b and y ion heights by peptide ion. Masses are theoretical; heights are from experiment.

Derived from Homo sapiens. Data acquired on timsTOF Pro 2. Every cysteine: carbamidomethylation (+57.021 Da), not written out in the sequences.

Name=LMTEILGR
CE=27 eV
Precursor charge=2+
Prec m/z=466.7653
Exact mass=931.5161
MZ & RelativeIntensity & annotation \\
688.40 & 1.00 & y6 \\
819.44 & 0.24 & y7 \\
587.35 & 0.21 & y5 \\
458.31 & 0.17 & y4 \\
345.22 & 0.12 & y3 \\
346.18 & 0.02 & b3 \\
475.22 & 0.02 & b4 \\
588.31 & 0.01 & b5 \\
245.13 & 0.01 & b2 \\
232.14 & 0.01 & y2 \\

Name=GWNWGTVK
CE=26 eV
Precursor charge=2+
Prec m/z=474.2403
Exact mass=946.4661
MZ & RelativeIntensity & annotation \\
704.37 & 1.00 & y6 \\
590.33 & 0.55 & y5 \\
358.15 & 0.18 & b3 \\
404.25 & 0.18 & y4 \\
244.11 & 0.13 & b2 \\
347.23 & 0.10 & y3 \\
246.18 & 0.10 & y2 \\
544.23 & 0.07 & b4 \\
702.30 & 0.04 & b6 \\
801.37 & 0.02 & b7 \\

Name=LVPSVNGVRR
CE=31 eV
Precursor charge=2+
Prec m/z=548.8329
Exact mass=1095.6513
MZ & RelativeIntensity & annotation \\
884.51 & 1.00 & y8 \\
601.35 & 0.66 & y5 \\
787.45 & 0.45 & y7 \\
922.55 & 0.27 & b9 \\
700.42 & 0.25 & y6 \\
487.31 & 0.23 & y4 \\
331.22 & 0.20 & y2 \\
667.38 & 0.18 & b7 \\

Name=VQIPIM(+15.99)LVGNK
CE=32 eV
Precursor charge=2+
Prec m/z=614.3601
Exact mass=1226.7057
MZ & RelativeIntensity & annotation \\
887.50 & 1.00 & y8 \\
341.22 & 0.20 & b3 \\
1000.59 & 0.15 & y9 \\
677.37 & 0.14 & y6 \\
228.13 & 0.14 & b2 \\
790.45 & 0.14 & y7 \\
1128.64 & 0.14 & y10 \\
417.25 & 0.12 & y4 \\
438.27 & 0.11 & b4 \\
530.33 & 0.10 & y5 \\

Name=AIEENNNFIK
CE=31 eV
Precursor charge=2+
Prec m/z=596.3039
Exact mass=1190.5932
MZ & RelativeIntensity & annotation \\
1007.48 & 1.00 & y8 \\
878.44 & 0.27 & y7 \\
749.39 & 0.26 & y6 \\
260.20 & 0.19 & y2 \\
932.41 & 0.18 & b8 \\
1120.56 & 0.17 & y9 \\
671.30 & 0.15 & b6 \\
407.27 & 0.15 & y3 \\
443.21 & 0.14 & b4 \\
1045.49 & 0.13 & b9 \\
521.31 & 0.11 & y4 \\
785.34 & 0.08 & b7 \\
314.17 & 0.08 & b3 \\
635.35 & 0.06 & y5 \\

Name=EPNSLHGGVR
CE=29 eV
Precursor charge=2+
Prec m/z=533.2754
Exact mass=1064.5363
MZ & RelativeIntensity & annotation \\
525.29 & 1.00 & y5 \\
792.36 & 0.81 & b8 \\
725.41 & 0.75 & y7 \\
341.15 & 0.70 & b3 \\
678.32 & 0.59 & b6 \\
638.37 & 0.51 & y6 \\
735.34 & 0.37 & b7 \\
331.21 & 0.36 & y3 \\
839.45 & 0.28 & y8 \\
936.50 & 0.28 & y9 \\
274.19 & 0.24 & y2 \\
541.26 & 0.22 & b5 \\
891.43 & 0.22 & b9 \\
388.23 & 0.18 & y4 \\

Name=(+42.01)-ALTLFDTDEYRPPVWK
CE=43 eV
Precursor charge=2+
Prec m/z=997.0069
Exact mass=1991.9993
MZ & RelativeIntensity & annotation \\
1290.65 & 1.00 & y10 \\
588.34 & 0.87 & b5 \\
1189.60 & 0.76 & y9 \\
441.27 & 0.72 & b4 \\
1552.74 & 0.67 & y12 \\
626.37 & 0.61 & y5 \\
782.47 & 0.52 & y6 \\
945.53 & 0.46 & y7 \\
333.19 & 0.42 & y2 \\
1405.67 & 0.35 & y11 \\
1048.48 & 0.29 & b9 \\
328.19 & 0.28 & b3 \\
1074.57 & 0.25 & y8 \\
1367.65 & 0.12 & b11 \\

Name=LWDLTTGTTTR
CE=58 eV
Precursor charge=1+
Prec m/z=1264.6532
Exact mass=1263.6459
MZ & RelativeIntensity & annotation \\
415.20 & 1.00 & b3 \\
629.33 & 0.87 & b5 \\
535.28 & 0.79 & y5 \\
850.46 & 0.72 & y8 \\
965.49 & 0.67 & y9 \\
730.38 & 0.65 & b6 \\
989.49 & 0.46 & b9 \\
478.26 & 0.18 & y4 \\
888.45 & 0.15 & b8 \\
1090.54 & 0.15 & b10 \\